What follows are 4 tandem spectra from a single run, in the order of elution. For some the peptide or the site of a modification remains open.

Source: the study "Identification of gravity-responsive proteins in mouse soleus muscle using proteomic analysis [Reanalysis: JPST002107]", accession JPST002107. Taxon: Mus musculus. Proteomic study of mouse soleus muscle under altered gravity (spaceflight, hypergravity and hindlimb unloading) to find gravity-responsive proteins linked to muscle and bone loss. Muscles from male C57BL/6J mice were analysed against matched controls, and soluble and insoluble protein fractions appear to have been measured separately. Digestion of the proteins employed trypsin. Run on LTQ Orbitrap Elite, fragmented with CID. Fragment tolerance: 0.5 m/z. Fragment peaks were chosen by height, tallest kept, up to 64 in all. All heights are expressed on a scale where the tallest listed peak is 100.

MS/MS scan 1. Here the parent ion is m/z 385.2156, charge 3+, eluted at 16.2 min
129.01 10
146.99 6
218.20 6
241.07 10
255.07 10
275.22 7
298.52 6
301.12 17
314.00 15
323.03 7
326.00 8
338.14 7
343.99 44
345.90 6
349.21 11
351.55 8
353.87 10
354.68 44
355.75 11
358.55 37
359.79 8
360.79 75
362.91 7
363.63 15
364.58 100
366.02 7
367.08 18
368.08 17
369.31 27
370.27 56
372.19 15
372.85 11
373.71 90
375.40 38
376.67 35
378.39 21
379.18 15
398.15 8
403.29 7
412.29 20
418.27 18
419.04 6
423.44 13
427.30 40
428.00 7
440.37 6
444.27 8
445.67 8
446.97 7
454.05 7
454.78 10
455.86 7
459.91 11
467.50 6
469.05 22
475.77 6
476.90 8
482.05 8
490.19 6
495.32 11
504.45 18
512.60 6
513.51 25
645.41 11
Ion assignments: y1 +K = 146.99, y2 +A = 218.20, y4 +LL = 444.27, y6 +SN = 645.41, y8^2 +AH = 427.30, y9^2 +D(+57.02) = 513.51, b2 +KD(+57.02) = 301.12, b3 +A = 372.19, b7^2 = 412.29, b8^2 +L = 469.05, y1-18 = 129.01, b8-18^2 = 459.91, b9^2 or y9-18^2 = 504.45
ID: KD(+57.02)AHSNLLAK
Posterior probability: 45%
Alternative assignments: (+57.02)-KDAHSNLLAK, 15%; K(+57.02)DAHSNLLAK, 10%

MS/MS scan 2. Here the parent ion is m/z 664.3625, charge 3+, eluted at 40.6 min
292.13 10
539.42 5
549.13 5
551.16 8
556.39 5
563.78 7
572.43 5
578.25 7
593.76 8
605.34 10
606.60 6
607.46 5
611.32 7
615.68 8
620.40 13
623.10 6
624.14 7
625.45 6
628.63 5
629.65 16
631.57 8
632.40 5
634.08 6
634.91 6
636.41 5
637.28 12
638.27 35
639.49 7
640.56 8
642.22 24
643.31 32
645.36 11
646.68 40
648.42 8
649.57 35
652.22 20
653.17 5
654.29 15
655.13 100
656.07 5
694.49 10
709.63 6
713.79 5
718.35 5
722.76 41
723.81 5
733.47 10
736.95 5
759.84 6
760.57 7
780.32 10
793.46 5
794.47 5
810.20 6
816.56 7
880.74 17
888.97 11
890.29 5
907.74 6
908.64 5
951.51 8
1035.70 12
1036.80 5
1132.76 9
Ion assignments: y5 = 605.34, y6 +Q = 733.47, y7 +F = 880.74, y8 +A = 951.51, y11^2 +KAV = 625.45, y15^2 = 888.97, b10^2 = 556.39, y16-18^3 or b11^2 = 629.65
ID: SQLK(+57.02)IDKAVAFQNSQTR
Posterior probability: 10%
Alternative assignments: (+57.02)-SQLKIDKAVAFQNSQTR, 10%; SQLKIDK(+57.02)AVAFQNSQTR, 10%

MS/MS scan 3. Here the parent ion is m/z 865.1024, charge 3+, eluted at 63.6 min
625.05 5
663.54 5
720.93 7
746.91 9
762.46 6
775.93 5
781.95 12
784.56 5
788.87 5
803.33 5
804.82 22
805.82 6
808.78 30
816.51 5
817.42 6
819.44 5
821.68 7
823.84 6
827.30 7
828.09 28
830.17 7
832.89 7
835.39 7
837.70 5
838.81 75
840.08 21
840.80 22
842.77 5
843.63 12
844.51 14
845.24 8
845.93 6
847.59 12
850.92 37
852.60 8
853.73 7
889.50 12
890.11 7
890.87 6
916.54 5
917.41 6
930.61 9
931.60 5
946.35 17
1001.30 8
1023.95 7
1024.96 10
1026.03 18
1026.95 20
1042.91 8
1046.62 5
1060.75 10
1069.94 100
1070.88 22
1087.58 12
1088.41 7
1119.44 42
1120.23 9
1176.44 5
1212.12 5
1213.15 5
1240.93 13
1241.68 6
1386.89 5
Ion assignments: y6 = 762.46, y8 +K(+57.02)V = 1046.62, y12^2 = 775.93, y13^2 +G = 804.82, y14^2 +A = 840.08, y15^2 +V = 889.50, y16^2 +L = 946.35, y17^2 +C(+57.02) = 1026.03, y18^2 +S = 1069.94, y19^2 +V = 1119.44, y21^2 +GE = 1212.12, y21^3 = 808.78, y22^2 +G = 1240.93, b17^2 = 916.54, b20^2 +VQD = 1087.58, y7-17 = 844.51, y18-18^2 = 1060.75
ID: LGGEVSC(+57.02)LVAGTKC(+57.02)DK(+57.02)VVQDLC(+57.02)K
Posterior probability: 50%
Alternative assignments: LGGEVSC(+57.02)LVAGTK(+57.02)C(+57.02)DKVVQDLC(+57.02)K, 10%; LGGEVSC(+57.02)LVAGTKC(+57.02)DKVVQD(+57.02)LC(+57.02)K, 5%

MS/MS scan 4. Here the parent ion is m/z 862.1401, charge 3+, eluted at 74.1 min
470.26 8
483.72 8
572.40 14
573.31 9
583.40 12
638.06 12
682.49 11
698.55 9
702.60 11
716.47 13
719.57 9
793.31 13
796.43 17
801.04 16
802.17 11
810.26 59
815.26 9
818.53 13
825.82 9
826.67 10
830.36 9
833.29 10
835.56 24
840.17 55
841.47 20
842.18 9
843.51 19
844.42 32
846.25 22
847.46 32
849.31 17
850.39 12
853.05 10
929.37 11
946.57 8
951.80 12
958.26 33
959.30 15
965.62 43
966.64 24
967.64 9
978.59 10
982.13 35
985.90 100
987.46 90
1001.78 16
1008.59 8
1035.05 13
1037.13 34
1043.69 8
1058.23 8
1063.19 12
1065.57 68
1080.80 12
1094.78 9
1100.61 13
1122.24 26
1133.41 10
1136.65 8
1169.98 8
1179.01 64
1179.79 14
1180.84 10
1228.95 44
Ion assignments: y4 = 470.26, y5 +L = 583.40, y6 +V = 682.49, y8 +PW = 965.62, y9 +Q(+0.98) = 1094.78, y14^2 = 842.18, y17^2 +GAY = 987.46, y18^2 +V = 1037.13, y19^2 +G = 1065.57, y20^2 +L = 1122.24, y21^2 +N = 1179.01, y22^2 +V = 1228.95, b12^2 = 638.06, b13^2 +E = 702.60, b15^2 +SQ(+0.98) = 810.26, b18^2 +PWV = 1001.78, b19^2 +L = 1058.23, y8 13C = 966.64
ID: KVNLGVGAYRTDESQ(+0.98)PWVLPVVR
Posterior probability: 75%